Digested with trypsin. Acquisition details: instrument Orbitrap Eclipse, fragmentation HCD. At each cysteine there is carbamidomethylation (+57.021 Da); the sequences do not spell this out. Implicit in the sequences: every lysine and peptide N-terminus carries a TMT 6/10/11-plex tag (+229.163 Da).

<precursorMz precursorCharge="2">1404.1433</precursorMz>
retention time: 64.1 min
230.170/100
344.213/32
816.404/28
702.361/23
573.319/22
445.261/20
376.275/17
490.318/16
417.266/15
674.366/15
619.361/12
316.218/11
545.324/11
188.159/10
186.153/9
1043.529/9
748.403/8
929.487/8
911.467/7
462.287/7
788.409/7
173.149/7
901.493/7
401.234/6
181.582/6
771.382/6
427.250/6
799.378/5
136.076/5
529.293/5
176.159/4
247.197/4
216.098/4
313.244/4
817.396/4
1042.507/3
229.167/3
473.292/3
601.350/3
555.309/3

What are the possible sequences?
NTQENLNYDDNTNMYEENK
Match probability: 0.99

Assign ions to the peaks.
Imm-Y 136.08, NT internal 216.10, cleaved tag 230.17, a1 316.22, b1 344.21, y1 376.28, a2 417.27, b2-H2O 427.25, b2 445.26, y2-NH3 473.29, y2 490.32, a3 545.32, b3-H2O 555.31, b3 573.32, y3-H2O 601.35, y3 619.36, a4 674.37, b4 702.36, y4 748.40, a5 788.41, b5-NH3 799.38, b5 816.40, a6 901.49, y5 911.47, b6 929.49, y6 1042.51, b7 1043.53